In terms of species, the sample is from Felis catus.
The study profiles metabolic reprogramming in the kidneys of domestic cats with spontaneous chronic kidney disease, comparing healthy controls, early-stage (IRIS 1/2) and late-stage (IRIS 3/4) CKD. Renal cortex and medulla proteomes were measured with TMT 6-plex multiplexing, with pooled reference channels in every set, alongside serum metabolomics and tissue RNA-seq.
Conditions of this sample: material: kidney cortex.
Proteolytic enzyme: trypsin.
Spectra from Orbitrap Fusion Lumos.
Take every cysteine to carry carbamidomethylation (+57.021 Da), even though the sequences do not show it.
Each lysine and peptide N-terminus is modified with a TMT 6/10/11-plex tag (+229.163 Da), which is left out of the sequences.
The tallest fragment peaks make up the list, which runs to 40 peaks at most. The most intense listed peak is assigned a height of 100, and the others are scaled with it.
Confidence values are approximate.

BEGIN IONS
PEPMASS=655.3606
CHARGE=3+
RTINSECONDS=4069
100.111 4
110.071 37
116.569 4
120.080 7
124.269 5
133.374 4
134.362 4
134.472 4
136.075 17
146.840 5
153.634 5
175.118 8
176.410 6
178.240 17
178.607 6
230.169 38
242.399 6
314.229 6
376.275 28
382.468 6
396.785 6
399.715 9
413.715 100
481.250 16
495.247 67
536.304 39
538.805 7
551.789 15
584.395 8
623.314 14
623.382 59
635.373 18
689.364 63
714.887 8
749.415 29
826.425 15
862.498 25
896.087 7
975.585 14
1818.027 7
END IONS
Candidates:
1) TGATEHYLINVCK	99%
PTMs: only the fixed ones | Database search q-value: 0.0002 | Precursor neutral mass: 1963.060 Da | Order not fixed by the main ion series: T1-E5
Labelled peaks:
376.275 → y1
536.304 → y2
635.373 → y3
749.415 → y4
862.498 → y5
975.585 → y6
689.364 → b5
826.425 → b6
413.715 → b6^2+
495.247 → b7^2+
551.789 → b8^2+
714.887 → b11^2+
110.071 → Imm-H
136.075 → Imm-Y
230.169 → cleaved tag